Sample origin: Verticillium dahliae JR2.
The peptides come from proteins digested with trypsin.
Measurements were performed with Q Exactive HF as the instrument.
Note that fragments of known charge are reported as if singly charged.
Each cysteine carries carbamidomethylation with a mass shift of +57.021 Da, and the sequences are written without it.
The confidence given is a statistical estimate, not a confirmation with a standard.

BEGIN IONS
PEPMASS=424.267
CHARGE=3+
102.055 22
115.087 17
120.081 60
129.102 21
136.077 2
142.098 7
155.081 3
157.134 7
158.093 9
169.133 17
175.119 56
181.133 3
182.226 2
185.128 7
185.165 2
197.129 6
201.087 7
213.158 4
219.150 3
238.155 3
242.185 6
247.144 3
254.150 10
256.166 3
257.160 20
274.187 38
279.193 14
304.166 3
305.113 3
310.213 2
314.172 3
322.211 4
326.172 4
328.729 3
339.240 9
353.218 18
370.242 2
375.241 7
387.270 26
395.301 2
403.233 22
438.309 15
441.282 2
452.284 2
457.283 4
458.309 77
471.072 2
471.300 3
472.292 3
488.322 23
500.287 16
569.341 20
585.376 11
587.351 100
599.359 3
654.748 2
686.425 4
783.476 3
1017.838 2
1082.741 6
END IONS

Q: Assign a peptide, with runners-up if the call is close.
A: LKVFPVEAIVR
Certainty: near certain

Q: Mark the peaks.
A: 175.119 [y1]; 274.187 [y2]; 387.270 [y3]; 458.309 [y4]; 587.351 [y5]; 686.425 [y6]; 783.476 [y7]; 242.185 [b2]; 488.322 [b4]; 585.376 [b5]; 158.093 [y1-17]; 257.160 [y2-17]; 370.242 [y3-17]; 441.282 [y4-17]; 569.341 [y5-18]; 471.300 [b4-17]; 157.134 [int AI-28]; 169.133 [int PV-28]; 185.128 [int AI]; 185.165 [int IV-28]; 197.129 [int PV]; 201.087 [int EA]; 213.158 [int IV]; 219.150 [int VF-28]; 247.144 [int VF]; 314.172 [int EAI]; 326.172 [int PVE]; 375.241 [int KVF]; 472.292 [int KVFP]; 102.055 [imm(E)]; 120.081 [imm(F)]

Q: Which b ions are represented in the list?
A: b2, b4 and b5.